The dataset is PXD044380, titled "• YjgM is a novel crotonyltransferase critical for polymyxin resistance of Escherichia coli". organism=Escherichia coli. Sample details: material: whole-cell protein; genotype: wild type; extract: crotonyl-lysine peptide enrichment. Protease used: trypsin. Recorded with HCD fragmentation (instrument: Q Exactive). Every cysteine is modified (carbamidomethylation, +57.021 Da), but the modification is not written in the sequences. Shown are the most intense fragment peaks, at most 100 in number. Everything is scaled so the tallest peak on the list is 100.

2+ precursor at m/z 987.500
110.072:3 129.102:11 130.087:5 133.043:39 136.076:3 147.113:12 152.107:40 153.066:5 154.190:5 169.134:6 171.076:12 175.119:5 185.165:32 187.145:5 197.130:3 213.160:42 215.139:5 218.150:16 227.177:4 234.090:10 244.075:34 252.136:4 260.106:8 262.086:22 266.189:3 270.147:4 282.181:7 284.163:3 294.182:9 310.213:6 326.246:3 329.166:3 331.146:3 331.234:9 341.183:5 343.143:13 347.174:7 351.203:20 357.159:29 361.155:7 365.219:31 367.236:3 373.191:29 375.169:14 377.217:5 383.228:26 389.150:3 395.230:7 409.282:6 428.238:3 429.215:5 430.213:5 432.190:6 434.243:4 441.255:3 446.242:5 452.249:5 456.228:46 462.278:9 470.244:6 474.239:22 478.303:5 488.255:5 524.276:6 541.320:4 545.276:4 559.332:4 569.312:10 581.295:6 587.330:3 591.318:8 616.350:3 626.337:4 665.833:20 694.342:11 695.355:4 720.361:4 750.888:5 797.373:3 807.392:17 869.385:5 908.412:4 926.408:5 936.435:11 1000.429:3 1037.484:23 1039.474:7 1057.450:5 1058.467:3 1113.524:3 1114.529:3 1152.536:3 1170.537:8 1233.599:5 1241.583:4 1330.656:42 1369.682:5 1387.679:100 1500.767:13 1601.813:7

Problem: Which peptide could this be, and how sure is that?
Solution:
1. IVCTIGPK(cr)TESEEMLAK, near certain, 99%

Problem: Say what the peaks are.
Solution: y1 at 147.11; y2 at 218.15; y3 at 331.23; y4 at 462.28; y5 at 591.32; y6 at 720.36; y7 at 807.39; y8 at 936.44; y9 at 1037.48; y10 at 1233.60; y11 at 1330.66; y11++ at 665.83; y12 at 1387.68; y12++ at 694.34; y13 at 1500.77; y13++ at 750.89; y14 at 1601.81; b2 at 213.16; b3 at 373.19; b4 at 474.24; y1-H2O at 129.10; y1-NH3 at 130.09; b4-H2O at 456.23; b5-H2O at 569.31; b6-H2O at 626.34; a2 at 185.17; a4 at 446.24; int(TI-CO) at 187.15; int(TI-H2O) at 197.13; int(TI) at 215.14; int(CT-CO) at 234.09; int(CT-H2O) at 244.08; int(VC) at 260.11; int(CT) at 262.09; int(PK(cr)-CO) at 266.19; int(PK(cr)) at 294.18; int(VCT-H2O) at 343.14; int(GPK(cr)) at 351.20; int(CTI-H2O) at 357.16; int(VCT) at 361.16; int(CTI) at 375.17; int(PK(cr)T-H2O) at 377.22; int(PK(cr)T) at 395.23; int(CTIG) at 432.19; int(GPK(cr)T) at 452.25; int(PK(cr)TE) at 524.28; immonium C(cam) at 133.04

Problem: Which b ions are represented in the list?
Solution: b2, b3 and b4.